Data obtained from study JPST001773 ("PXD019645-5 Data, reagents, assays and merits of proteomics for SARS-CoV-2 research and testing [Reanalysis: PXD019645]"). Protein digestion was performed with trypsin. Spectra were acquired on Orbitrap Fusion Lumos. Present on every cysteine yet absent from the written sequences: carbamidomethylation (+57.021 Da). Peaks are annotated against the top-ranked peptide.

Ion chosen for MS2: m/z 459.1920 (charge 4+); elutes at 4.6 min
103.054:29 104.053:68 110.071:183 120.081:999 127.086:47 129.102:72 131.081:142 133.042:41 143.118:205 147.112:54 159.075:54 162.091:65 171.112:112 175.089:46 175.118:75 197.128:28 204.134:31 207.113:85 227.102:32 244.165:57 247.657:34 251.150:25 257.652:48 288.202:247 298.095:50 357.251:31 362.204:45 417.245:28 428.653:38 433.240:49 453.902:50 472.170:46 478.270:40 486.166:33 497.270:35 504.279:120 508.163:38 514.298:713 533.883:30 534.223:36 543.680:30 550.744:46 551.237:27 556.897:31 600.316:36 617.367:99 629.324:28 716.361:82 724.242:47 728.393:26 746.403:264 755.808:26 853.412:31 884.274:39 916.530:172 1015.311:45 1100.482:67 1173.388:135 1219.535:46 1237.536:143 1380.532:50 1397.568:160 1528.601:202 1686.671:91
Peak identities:
- 175.118: y1 +R
- 288.202: y2 +I
- 417.245: y3 +E
- 514.298: y4 +P
- 257.652: y4^2+
- 629.324: y5 +D
- 716.361: y6 +S
- 853.412: y7 +H
- 1100.482: y9 +SC
- 550.744: y9^2+
- 1237.536: y10 +H
- 1397.568: y11 +C
- 1528.601: y12 +M
- 533.883: y13^3+ +A
- 1686.671: y14 +S
- 497.270: y4-17
- 1219.535: y10-18
- 1380.532: y11-17
- 755.808: y12-18^2+
- 207.113: a2
- 131.081: int(SA-28)
- 159.075: int(SA)
- 227.102: int(PE)
- 298.095: int(CH)
- 104.053: immonium M
- 110.071: immonium H
- 120.081: immonium F
- 133.042: immonium C(cam)
- 534.223: y13^3+ M+1
Best match: FSAMCHSCHSDPEIR
Confidence: very high
Modifications: only the fixed ones | Molecular formula: C74H112N24O25S3 | Calculated mass: 1832.7393 Da | Intensity explained: 63% | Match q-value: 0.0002 | Measured neutral mass: 1832.739 Da